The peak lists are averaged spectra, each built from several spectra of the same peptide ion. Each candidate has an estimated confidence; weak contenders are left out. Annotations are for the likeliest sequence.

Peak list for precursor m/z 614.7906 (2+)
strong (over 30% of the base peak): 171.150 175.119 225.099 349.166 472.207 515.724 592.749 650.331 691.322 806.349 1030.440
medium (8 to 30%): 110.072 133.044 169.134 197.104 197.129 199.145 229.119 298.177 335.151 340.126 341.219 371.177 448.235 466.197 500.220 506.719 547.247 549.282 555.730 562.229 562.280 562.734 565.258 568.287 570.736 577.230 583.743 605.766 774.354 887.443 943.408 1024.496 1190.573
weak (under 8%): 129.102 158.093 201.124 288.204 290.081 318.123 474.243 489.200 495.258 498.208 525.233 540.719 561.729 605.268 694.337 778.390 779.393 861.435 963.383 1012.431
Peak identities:
110.072 → imm. H
133.044 → imm. C(cam)
158.093 → y1-NH3
171.150 → a2
175.119 → y1
197.104 → internal SH-CO
199.145 → b2
225.099 → internal SH
318.123 → y2-NH3
335.151 → y2
340.126 → internal SHD
448.235 → y3
472.207 → y7 2+
506.719 → y8-H2O 2+
515.724 → y8 2+
562.280 → y4
565.258 → y9 2+
691.322 → y5
806.349 → y6
943.408 → y7
1012.431 → y8-H2O
1030.440 → y8
Rank 1: VVSHDENLC(+57.02)R 0.99
PTMs: carbamidomethylation on C9
Molecular formula: C49H81N17O18S
Calculated mass: 1227.5666 Da
Explained intensity: 56%
Organism: Homo sapiens
Order not shown by the fragments: none

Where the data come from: The origin of the sample is Homo sapiens. Ion dissociation was performed by HCD.